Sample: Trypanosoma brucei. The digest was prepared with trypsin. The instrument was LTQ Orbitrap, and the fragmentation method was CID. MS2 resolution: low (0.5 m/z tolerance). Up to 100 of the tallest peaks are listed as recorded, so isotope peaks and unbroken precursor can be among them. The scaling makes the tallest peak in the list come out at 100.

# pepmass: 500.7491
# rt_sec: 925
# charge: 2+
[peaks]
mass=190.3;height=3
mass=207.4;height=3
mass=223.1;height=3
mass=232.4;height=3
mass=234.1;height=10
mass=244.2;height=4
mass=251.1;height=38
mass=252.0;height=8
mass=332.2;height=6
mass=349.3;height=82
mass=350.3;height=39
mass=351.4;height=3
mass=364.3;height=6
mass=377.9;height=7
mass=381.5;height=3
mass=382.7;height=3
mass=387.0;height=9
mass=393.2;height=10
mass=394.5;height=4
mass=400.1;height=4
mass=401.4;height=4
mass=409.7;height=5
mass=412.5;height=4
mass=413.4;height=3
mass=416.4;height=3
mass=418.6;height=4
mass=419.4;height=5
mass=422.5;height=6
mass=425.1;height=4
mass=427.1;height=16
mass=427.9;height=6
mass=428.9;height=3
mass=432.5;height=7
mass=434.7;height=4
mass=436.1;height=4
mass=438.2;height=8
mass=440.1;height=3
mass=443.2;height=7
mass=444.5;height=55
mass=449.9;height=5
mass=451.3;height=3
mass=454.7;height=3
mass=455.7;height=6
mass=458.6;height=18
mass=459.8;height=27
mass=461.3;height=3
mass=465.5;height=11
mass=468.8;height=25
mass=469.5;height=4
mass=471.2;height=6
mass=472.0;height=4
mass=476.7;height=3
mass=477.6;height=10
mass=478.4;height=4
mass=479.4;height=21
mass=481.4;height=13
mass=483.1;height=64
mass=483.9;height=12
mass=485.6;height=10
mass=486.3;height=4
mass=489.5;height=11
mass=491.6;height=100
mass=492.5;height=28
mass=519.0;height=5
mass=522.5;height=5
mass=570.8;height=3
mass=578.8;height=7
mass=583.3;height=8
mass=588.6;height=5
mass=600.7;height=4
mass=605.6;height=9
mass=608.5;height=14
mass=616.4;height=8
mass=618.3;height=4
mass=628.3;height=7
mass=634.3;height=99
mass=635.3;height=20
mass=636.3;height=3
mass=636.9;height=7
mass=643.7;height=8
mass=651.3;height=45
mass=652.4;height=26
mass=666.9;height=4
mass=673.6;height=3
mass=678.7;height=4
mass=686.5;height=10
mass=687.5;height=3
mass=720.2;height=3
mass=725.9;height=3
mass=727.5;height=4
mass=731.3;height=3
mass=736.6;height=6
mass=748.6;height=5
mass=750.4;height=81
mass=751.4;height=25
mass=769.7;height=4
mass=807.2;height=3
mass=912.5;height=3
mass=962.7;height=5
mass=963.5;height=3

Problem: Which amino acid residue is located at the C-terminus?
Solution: Arginine, written R.

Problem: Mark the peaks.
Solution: 393.2 [y3] | 651.3 [y5] | 750.4 [y6] | 444.5 [y7 2+] | 251.1 [b2] | 479.4 [b4] | 608.5 [b5] | 634.3 [y5-NH3] | 332.2 [b3-H2O] | 461.3 [b4-H2O] | 223.1 [a2] | 491.6 [precursor-H2O 2+] | 635.3 [y5-NH3 13C] | 751.4 [y6 13C]

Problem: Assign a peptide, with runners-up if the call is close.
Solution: LHVEEAM(+15.99)R - 0.99

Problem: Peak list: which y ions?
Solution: y3, y5, y6 and y7.

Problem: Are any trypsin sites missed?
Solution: No, none.

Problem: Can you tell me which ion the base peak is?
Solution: m/z 491.6 is assigned as precursor-H2O 2+, that is, the whole peptide after loss of water.

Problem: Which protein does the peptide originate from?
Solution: Valosin-containing protein homolog (Tb10.70.1190, Q38B27), residues 720 to 727.